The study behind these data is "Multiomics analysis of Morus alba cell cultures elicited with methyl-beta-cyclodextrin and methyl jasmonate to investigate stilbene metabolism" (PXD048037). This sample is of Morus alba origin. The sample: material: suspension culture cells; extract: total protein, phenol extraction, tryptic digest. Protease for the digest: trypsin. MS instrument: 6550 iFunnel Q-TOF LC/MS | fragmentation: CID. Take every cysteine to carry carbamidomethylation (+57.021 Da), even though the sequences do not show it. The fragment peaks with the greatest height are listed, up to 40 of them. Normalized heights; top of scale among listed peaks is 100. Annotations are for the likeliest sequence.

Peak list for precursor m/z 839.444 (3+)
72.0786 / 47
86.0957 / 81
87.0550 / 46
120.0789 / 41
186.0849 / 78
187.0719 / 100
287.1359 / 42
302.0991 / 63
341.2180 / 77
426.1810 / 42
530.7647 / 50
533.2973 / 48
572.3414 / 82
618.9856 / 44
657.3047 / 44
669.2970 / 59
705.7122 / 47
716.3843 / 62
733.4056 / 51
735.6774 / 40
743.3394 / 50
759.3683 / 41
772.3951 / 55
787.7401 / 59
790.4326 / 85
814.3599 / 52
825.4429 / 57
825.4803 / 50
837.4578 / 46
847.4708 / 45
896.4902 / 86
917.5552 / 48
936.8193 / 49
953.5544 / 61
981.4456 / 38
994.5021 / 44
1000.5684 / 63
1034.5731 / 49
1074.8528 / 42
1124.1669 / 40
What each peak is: b2 187.07, y15^2 790.43, y6 572.34, L/I immonium 86.10, b3 302.10, N immonium 87.06, F immonium 120.08
Best match: GEDFYLVLSHNQLSGK(carb)IPASLGK
Estimated probability: 30%
Not ruled out: GEDFYLVLSHNQLSGKIPASLGK(carb) (confidence 5%)
The site of the modification is ambiguous.